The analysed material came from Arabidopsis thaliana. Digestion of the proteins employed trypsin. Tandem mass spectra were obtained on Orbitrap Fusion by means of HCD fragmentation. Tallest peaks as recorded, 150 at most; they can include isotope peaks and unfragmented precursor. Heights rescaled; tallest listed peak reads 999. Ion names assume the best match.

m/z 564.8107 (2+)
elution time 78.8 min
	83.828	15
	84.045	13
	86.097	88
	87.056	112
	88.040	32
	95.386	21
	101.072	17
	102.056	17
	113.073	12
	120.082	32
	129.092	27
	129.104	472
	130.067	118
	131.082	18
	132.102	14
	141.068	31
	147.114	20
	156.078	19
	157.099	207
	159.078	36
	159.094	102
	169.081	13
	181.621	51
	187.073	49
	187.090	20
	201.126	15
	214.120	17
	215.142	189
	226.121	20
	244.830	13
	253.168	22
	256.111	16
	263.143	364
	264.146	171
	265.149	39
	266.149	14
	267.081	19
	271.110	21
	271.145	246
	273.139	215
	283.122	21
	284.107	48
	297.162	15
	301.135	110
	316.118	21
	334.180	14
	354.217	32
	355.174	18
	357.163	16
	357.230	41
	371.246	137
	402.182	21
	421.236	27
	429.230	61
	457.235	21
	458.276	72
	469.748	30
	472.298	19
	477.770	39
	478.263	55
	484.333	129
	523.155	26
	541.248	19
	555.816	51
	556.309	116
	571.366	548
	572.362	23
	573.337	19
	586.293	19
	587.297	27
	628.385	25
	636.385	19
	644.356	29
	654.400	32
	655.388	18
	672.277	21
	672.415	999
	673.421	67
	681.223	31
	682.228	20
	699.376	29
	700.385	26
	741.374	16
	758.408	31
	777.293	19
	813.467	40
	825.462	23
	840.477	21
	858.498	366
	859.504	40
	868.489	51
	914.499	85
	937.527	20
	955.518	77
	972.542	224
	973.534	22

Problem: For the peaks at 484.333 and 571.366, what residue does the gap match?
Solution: The gap comes to 87.033. The residue that fits is serine (S), residue mass 87.032.

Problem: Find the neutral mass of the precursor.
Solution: Subtract 1.00728 from the m/z and multiply the result by 2: 1127.607 Da.

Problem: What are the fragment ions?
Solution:
- imm L/I, 86.10
- imm N, 87.06
- a2, 129.10
- b2, 157.10
- imm W, 159.09
- internal SI, 201.13
- internal VN, 214.12
- y2, 215.14
- b3, 271.15
- internal NW-CO, 273.14
- internal NW, 301.14
- y3-NH3, 354.22
- internal SIR, 357.23
- y3, 371.25
- internal NWT, 402.18
- y7-NH3^2, 421.24
- y8-H2O^2, 477.77
- y8-NH3^2, 478.26
- y4, 484.33
- b5-NH3, 541.25
- precursor-H2O^2, 555.82
- precursor-NH3^2, 556.31
- y5, 571.37
- y6-H2O, 654.40
- y6-NH3, 655.39
- y6, 672.42
- y6 M+1, 673.42
- b7-NH3, 741.37
- y7, 858.50
- y7 M+1, 859.50
- b8, 914.50
- y8-NH3, 955.52
- y8, 972.54

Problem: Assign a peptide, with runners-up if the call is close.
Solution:
- GVNWTSIRPV (0.99)

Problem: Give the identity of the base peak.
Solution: The ion at m/z 672.415 is y6, corresponding to the last 6 residues (TSIRPV), charge 1+.

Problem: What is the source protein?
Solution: Chloroplast stem-loop binding protein of 41 kDa b, chloroplastic (CSP41B, Q9SA52), residues 201 to 210; number of other genes with the same peptide: 1.

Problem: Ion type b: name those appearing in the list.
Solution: b2, b3 and b8.